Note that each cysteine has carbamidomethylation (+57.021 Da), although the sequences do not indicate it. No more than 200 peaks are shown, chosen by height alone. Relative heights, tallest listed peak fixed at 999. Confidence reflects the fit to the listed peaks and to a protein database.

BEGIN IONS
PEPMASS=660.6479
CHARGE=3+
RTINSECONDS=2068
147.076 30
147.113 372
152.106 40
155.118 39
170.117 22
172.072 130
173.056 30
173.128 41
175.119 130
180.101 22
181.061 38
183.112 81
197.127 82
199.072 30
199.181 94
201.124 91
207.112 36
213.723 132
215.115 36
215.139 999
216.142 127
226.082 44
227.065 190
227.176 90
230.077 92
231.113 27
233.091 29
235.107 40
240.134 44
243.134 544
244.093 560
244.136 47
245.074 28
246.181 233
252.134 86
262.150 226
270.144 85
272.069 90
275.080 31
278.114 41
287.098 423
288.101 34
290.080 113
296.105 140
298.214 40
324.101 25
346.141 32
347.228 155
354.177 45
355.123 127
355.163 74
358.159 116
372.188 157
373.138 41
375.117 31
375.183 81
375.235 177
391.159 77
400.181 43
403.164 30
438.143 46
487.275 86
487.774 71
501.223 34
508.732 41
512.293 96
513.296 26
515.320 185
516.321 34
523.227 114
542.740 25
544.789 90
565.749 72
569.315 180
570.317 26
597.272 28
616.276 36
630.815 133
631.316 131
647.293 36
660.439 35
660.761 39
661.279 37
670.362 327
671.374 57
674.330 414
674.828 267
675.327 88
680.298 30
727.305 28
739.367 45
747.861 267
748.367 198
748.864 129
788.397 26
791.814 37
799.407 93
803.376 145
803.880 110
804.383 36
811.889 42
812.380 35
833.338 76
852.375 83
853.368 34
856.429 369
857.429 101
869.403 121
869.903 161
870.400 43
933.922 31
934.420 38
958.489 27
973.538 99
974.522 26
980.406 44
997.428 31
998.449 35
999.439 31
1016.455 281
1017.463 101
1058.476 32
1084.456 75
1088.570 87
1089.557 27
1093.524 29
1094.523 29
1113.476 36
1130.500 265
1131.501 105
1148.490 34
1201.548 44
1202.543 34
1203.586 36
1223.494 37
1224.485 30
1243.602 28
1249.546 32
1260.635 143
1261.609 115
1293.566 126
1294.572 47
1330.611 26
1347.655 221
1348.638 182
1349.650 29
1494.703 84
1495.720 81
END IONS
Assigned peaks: 147.113 = y1; 246.181 = y2; 347.228 = y3; 515.320 = y5; 973.538 = y9; 487.275 = y9++; 1088.570 = y10; 544.789 = y10++; 1203.586 = y11; 1260.635 = y12; 630.815 = y12++; 1347.655 = y13; 674.330 = y13++; 1494.703 = y14; 747.861 = y14++; 811.889 = y15++; 869.403 = y16++; 933.922 = y17++; 243.134 = b2; 358.159 = b3; 201.124 = y4-NH3++; 1243.602 = y12-NH3; 1330.611 = y13-NH3; 803.376 = y15-NH3++; 215.139 = a2; 252.134 = int. PAT-H2O; 270.144 = int. PAT; 375.117 = int. SGDD; 391.159 = int. DQF; 216.142 = a2 13C; 244.136 = b2 13C; 487.774 = y9++ 13C; 516.321 = y5 13C; 631.316 = y12++ 13C; 674.828 = y13++ 13C; 675.327 = y13++ 13C2; 748.367 = y14++ 13C; 748.864 = y14++ 13C2; 803.880 = y15-NH3++ 13C; 804.383 = y15-NH3++ 13C2; 869.903 = y16++ 13C; 870.400 = y16++ 13C2; 934.420 = y17++ 13C
Ranking:
- LEDQFSGDDSSRQPATVK (prob. 0.99)
Mods: none | Chemical formula: C82H130N24O33 | Monoisotopic mass: 1978.9232 Da | Bonds covered: 13 of 17 | Protein: NTR domain-containing protein (DPMN_153652, A0A9D4FQB4)

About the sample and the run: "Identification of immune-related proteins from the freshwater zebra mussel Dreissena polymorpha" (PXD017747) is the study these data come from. Biological source: Dreissena polymorpha. Protease for the digest: trypsin. Measurements were performed with Q Exactive HF as the instrument.